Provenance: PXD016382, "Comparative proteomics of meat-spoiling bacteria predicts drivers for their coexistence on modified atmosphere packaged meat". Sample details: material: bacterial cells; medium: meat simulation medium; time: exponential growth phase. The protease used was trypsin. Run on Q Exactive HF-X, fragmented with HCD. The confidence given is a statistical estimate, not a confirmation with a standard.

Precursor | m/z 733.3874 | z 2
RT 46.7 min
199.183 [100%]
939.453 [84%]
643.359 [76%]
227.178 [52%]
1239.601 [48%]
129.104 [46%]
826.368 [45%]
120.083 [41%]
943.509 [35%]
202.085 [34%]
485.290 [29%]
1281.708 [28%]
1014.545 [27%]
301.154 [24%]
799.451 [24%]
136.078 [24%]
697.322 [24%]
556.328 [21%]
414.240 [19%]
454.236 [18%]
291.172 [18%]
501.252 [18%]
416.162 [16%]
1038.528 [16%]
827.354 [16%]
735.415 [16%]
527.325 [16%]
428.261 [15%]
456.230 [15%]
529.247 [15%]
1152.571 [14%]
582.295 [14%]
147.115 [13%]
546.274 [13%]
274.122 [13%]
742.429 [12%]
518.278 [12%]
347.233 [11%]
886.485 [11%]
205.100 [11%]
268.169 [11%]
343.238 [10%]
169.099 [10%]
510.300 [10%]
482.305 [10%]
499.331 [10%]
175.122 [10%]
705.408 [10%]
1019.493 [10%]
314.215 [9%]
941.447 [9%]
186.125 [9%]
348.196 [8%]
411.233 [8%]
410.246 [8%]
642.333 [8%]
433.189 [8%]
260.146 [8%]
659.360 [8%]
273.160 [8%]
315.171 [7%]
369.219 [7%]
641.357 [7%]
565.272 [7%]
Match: LLSNVLEDQYGSK (confidence 99%)
Molecular formula: C64H104N16O23
Error: +9.7 ppm
Matched intensity: 52%
Taxon: Carnobacterium maltaromaticum
Order not fixed by the main ion series: G11-S12
Peaks accounted for:
199.183 [100%] a_2
939.453 [84%] y_8
643.359 [76%] ?
227.178 [52%] b_2
1239.601 [48%] y_11
129.104 [46%] y_1-H2O
826.368 [45%] y_7
120.083 [41%] ?
943.509 [35%] ?
202.085 [34%] internal SN
485.290 [29%] ?
1281.708 [28%] ?
1014.545 [27%] ?
301.154 [24%] internal SNV
799.451 [24%] ?
136.078 [24%] imm. Y
697.322 [24%] y_6
556.328 [21%] ?
414.240 [19%] internal LSNV
454.236 [18%] y_4
291.172 [18%] y_3
501.252 [18%] ?
416.162 [16%] ?
1038.528 [16%] y_9
827.354 [16%] ?
735.415 [16%] ?
527.325 [16%] b_5
428.261 [15%] ?
456.230 [15%] ?
529.247 [15%] ?
1152.571 [14%] y_10
582.295 [14%] y_5
147.115 [13%] y_1
546.274 [13%] ?
274.122 [13%] ?
742.429 [12%] ?
518.278 [12%] ?
347.233 [11%] ?
886.485 [11%] ?
205.100 [11%] ?
268.169 [11%] ?
343.238 [10%] ?
169.099 [10%] ?
510.300 [10%] b_5-NH3
482.305 [10%] ?
499.331 [10%] a_5
175.122 [10%] ?
705.408 [10%] ?
1019.493 [10%] ?
314.215 [9%] b_3
941.447 [9%] ?
186.125 [9%] ?
348.196 [8%] ?
411.233 [8%] b_4-NH3
410.246 [8%] b_4-H2O
642.333 [8%] ?
433.189 [8%] ?
260.146 [8%] ?
659.360 [8%] ?
273.160 [8%] y_3-H2O
315.171 [7%] internal LSN
369.219 [7%] ?
641.357 [7%] ?
565.272 [7%] y_5-NH3